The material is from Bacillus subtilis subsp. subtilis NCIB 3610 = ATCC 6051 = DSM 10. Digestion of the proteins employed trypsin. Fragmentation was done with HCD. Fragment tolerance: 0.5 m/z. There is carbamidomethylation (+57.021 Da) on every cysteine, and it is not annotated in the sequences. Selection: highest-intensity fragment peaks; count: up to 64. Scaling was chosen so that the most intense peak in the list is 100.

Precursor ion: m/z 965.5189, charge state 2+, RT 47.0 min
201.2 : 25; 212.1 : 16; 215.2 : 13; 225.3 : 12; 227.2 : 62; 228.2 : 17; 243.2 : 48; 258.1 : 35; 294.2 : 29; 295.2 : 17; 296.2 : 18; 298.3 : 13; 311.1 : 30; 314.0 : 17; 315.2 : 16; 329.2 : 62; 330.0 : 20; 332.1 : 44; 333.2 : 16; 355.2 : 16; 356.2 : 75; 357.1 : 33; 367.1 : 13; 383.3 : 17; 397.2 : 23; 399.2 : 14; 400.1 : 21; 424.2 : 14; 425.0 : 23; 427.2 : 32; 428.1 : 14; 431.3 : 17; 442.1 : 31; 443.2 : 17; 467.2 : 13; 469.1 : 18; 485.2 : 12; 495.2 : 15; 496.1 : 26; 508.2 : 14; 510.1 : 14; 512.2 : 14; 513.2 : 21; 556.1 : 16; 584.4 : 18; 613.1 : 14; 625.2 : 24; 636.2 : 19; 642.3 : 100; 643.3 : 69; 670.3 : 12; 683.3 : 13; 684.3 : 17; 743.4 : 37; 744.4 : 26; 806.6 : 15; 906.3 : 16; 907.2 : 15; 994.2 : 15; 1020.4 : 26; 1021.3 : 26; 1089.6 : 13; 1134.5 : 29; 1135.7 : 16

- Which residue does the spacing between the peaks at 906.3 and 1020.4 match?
  The difference is 114.1, which corresponds to asparagine (N), residue mass 114.0.

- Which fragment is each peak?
  y3 at 332.1 | y4 at 431.3 | y6 at 642.3 | y7 at 743.4 | y8 at 906.3 | y9 at 1020.4 | b2 at 227.2 | b3 at 356.2 | b4 at 469.1

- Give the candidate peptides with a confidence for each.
  - ILELAEQLNYTPNVNAK	very strong, 99%

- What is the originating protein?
  Probable HTH-type transcriptional repressor ExuR (exuR, Q9JMQ1), residues 36 to 52.